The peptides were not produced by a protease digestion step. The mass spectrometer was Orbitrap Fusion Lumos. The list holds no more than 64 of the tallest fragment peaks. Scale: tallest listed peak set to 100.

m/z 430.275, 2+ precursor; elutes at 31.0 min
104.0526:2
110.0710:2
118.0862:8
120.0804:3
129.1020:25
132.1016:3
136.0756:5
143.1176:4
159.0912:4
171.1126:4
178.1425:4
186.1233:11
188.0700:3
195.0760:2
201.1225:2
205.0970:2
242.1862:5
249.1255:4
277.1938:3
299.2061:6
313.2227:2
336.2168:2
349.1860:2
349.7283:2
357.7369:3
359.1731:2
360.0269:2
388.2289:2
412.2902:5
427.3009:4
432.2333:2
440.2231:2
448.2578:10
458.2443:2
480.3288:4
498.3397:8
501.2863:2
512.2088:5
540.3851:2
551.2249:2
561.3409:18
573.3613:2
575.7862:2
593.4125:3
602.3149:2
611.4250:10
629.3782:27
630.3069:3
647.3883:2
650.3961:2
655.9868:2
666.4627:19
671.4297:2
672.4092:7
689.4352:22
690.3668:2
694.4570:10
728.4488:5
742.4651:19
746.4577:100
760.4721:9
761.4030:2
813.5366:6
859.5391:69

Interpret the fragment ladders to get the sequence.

Precursor (2+) at m/z 430.275: neutral mass 858.535 Da.

For the y series, read from the C-terminus and start from water plus a proton (19.018):
y1 118.0862: +99.0684 = V
y2 249.1255: +131.0393 = M
y4 448.2578: +199.1323 = possibly A + K (order not shown)
y5 561.3409: +113.0831 = L/I
y6 689.4352: +128.0943 = K
y7 746.4577: +57.0225 = G
The gap from the last y ion to the whole peptide (MH+) is 113.09, which corresponds to L/I

b-ion series, N-terminus onward, starting at 1.007 (a proton):
b2 171.1126: +170.1053 = possibly A + V, or G + L/I (order not shown)
b3 299.2061: +128.0935 = K
b4 412.2902: +113.0841 = L/I
b5 540.3851: +128.0949 = K
b6 611.4250: +71.0399 = A
b7 742.4651: +131.0401 = M
MH+ minus water minus the last b ion: 99.07 = V

Result: IGKIKAMV, 858.536 Da (calculated). The steps do not tell L from I, so the letters chosen there are not shown by the ladders.

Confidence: near certain, 99%
Fragment ions: 118.0862 -> y1; 249.1255 -> y2; 448.2578 -> y4; 561.3409 -> y5; 689.4352 -> y6; 746.4577 -> y7; 171.1126 -> b2; 299.2061 -> b3; 412.2902 -> b4; 540.3851 -> b5; 611.4250 -> b6; 742.4651 -> b7; 672.4092 -> y6-NH3; 593.4125 -> b6-H2O; 143.1176 -> a2; 859.5391 -> parent; 186.1233 -> int(GK); 242.1862 -> int(KI); 313.2227 -> int(IKA); 427.3009 -> int(GKIK); 104.0526 -> M immonium